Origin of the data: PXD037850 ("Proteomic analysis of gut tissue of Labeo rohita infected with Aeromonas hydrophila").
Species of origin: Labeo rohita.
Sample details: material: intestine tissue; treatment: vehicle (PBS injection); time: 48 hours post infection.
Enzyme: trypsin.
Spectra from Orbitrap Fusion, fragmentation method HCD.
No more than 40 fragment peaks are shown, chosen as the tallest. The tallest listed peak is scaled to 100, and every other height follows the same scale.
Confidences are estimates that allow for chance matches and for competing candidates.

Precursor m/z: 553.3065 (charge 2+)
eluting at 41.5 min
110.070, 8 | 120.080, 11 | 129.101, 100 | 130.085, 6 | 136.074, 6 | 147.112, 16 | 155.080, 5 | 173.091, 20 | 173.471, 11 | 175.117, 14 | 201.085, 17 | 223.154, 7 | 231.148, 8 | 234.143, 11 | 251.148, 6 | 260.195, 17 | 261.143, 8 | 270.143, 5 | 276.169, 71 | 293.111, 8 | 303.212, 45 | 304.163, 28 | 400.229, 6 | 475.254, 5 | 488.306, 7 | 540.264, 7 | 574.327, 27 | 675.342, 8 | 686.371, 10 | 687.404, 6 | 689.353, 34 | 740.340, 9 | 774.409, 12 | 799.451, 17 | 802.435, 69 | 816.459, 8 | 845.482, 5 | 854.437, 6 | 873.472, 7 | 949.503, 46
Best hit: (carb)-IFLDGVDKR
Match confidence: probable
Runners-up: none found
Mods: carbamylation on the N-terminus; Formula: C49H80N14O15; Calculated monoisotopic mass: 1104.5928 Da; Mass error: +5.1 ppm; Intensity explained: 64%; Cleavages seen: 6 of 8; Measured neutral mass: 1104.598 Da; Residues whose order the peaks leave open: G5-D7
Identified fragments:
- 120.080: immonium F
- 129.101: a1
- 175.117: y1
- 276.169: a2
- 303.212: y2
- 304.163: b2
- 400.229: y3-H2O
- 475.254: y8++
- 574.327: y5
- 689.353: y6
- 802.435: y7
- 949.503: y8